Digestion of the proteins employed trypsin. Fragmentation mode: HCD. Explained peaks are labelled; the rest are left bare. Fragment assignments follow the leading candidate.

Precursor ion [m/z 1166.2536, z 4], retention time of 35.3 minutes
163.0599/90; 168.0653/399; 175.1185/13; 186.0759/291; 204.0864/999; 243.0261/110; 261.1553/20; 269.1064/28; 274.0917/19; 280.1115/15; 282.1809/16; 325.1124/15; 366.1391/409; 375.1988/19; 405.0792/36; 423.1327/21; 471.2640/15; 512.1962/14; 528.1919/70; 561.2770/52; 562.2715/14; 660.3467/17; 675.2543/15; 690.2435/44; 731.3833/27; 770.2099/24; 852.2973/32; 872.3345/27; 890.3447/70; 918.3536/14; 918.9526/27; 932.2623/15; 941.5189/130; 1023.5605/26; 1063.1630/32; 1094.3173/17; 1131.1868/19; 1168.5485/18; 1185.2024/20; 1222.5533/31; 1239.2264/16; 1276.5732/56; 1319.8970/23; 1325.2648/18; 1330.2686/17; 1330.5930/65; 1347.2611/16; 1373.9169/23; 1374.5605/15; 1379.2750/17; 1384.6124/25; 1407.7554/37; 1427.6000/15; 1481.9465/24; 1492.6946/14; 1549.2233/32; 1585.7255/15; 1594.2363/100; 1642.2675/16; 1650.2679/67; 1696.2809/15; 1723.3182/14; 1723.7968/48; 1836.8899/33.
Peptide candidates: no reliable match
Observed mass: 4660.985 Da